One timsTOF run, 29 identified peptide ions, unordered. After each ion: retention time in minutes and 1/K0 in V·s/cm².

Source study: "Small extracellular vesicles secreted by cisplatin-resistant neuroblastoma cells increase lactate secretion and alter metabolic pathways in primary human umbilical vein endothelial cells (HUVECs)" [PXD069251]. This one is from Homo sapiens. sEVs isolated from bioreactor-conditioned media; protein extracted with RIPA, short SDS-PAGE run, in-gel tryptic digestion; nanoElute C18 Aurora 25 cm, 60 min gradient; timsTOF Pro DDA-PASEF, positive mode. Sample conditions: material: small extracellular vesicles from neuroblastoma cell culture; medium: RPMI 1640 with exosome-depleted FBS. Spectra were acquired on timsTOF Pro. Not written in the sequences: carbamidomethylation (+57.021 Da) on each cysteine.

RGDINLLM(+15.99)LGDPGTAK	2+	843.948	33.0	1.099
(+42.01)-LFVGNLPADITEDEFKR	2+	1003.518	51.2	1.205
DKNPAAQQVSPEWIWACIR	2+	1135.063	46.7	1.236
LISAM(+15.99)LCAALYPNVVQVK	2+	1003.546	45.1	1.188
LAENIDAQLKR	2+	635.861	18.8	0.962
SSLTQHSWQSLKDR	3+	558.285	16.6	0.849
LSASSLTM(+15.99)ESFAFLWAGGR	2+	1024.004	55.3	1.174
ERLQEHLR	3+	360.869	9.5	0.697
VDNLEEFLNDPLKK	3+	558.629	40.6	0.851
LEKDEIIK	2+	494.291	13.0	0.846
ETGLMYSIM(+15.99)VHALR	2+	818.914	35.4	1.106
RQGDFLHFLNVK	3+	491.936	34.1	0.794
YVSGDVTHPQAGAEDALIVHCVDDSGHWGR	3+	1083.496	32.0	1.202
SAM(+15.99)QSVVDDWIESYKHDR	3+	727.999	33.6	0.909
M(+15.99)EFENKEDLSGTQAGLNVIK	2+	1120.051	29.0	1.209
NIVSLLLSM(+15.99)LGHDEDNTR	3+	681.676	54.5	0.937
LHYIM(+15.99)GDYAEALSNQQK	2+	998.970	26.6	1.162
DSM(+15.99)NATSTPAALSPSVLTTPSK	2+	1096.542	34.5	1.203
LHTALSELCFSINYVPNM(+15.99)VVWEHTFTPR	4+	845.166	50.7	1.049
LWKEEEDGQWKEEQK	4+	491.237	16.7	0.793
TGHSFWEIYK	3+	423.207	29.9	0.748
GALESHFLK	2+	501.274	19.5	0.867
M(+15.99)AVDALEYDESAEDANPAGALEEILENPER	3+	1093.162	56.2	1.066
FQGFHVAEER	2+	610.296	19.3	0.941
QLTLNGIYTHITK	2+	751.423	33.1	1.066
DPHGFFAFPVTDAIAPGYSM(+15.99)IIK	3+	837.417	53.6	0.953
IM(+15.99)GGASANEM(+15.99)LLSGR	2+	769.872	21.3	1.010
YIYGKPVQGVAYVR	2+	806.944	24.3	1.126
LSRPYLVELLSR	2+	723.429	40.1	1.022